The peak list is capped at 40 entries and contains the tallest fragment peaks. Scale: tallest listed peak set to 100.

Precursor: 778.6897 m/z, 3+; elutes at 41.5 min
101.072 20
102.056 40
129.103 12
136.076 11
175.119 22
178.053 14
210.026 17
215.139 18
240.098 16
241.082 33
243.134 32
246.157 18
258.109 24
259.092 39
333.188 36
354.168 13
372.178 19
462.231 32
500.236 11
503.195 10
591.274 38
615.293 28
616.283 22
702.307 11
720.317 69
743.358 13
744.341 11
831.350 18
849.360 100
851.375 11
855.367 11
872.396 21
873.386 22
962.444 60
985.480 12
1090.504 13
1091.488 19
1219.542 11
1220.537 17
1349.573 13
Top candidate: MQQNIQELEEQ[+0.9840]LEEEESAR
Posterior probability: 85%
Mods: deamidation on Q11 | Chemical formula: C94H152N26O41S | Share of listed intensity explained: 85% | Cleavages seen: 14 of 18 | From protein: Myosin-9 (MYH9, P35579) | Residues: 941-959 | Protein's organism: Homo sapiens | Precursor neutral mass: 2333.047 Da | Order not fixed by the main ion series: M1-I5
Annotated peaks: 175.119 = y1; 246.157 = y2; 333.188 = y3; 462.231 = y4; 591.274 = y5; 720.317 = y6; 849.360 = y7; 962.444 = y8; 1091.488 = y9; 1220.537 = y10; 1349.573 = y11; 615.293 = b5; 743.358 = b6; 872.396 = b7; 985.480 = b8; 702.307 = y6-H2O; 831.350 = y7-H2O; 851.375 = y14-H2O^2+; 855.367 = b7-NH3; 215.139 = EL-CO internal; 240.098 = QE-H2O internal; 241.082 = EE-H2O internal; 243.134 = EL internal; 258.109 = QE internal; 259.092 = EE internal; 354.168 = ELE-H2O internal; 372.178 = ELE internal; 500.236 = QELE internal; 101.072 = Imm-Q; 102.056 = Imm-E

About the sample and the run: The sample was sourced from Homo sapiens. Recorded for this sample: strain: HUVEC; material: endothelial cell lysate immunoprecipitate; treatment: VEGF; time: 60 min; method: nanoLC-MS/MS Q Exactive, label-free DDA. Protein digestion was performed with trypsin. The technique used to fragment the peptides was HCD.